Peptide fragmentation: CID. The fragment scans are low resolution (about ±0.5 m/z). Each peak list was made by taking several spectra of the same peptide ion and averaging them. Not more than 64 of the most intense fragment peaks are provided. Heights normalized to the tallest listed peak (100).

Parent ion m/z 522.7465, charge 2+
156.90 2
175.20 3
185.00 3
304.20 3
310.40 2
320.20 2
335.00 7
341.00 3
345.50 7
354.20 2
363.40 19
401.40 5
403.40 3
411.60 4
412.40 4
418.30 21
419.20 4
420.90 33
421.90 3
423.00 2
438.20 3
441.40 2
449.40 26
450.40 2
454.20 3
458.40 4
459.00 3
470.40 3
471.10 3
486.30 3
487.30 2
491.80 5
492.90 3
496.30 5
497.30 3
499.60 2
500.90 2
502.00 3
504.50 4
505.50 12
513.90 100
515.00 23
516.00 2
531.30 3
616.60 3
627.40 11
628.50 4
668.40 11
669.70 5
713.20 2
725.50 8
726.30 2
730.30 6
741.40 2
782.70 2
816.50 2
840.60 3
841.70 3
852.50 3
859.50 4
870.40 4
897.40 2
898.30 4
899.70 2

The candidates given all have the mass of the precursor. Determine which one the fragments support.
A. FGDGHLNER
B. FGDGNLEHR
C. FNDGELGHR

A = FGDGHLNER. The number of matched b and y ions is 17 for A, 12 for B and 6 for C.

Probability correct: 0.99
Fragment annotation: 513.90 precursor-H2O^2, 420.90 y7^2, 449.40 y8^2, 418.30 y3, 363.40 y6^2, 627.40 b6, 668.40 y5, 725.50 y6, 496.30 b5-H2O, 419.20 y3 M+1, 870.40 b8, 628.50 b6 M+1, 531.30 y4, 840.60 y7, 175.20 y1, 486.30 a5, 304.20 y2, 852.50 b8-H2O, 897.40 y8, 320.20 b3, 741.40 b7